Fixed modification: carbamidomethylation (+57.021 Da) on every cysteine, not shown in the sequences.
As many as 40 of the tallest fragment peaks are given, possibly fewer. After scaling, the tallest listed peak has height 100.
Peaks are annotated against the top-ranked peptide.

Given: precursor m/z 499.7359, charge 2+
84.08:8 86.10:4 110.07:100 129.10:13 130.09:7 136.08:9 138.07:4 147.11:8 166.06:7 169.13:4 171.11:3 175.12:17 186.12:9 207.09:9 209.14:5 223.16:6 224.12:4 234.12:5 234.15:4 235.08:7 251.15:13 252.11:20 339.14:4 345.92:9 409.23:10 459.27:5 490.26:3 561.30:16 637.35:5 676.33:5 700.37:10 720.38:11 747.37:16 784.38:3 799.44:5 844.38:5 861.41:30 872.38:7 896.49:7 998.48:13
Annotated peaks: 110.07 is H immonium, 861.41 is y8, 252.11 is b2, 175.12 is y1, 561.30 is y5, 747.37 is y7, 235.08 is b2-NH3, 844.38 is y8-NH3, 676.33 is y6, 86.10 is L/I immonium, 224.12 is a2, 490.26 is y4
Proposed sequence: HNADALSDR
How sure: 99%
Could also be: none close
Modified residues: none
Molecular formula: C39H63N15O16
Monoisotopic mass: 997.4577 Da
Error: -0.5 ppm
Bonds covered: 6 of 8
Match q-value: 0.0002
Measured neutral mass: 997.457 Da
Residues the ladder does not order: L6-D8

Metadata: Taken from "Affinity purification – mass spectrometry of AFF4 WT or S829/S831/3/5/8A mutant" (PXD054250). Derived from Homo sapiens. Sample details: strain: HEK293T; material: cells; treatment: insulin; dose: 100 nM; time: 30 min; extract: anti-FLAG immunoprecipitation. Protein cleavage by trypsin. The experiment used Orbitrap Fusion Lumos as its mass spectrometer. Charge deconvolution was applied to those fragments whose charge was readable.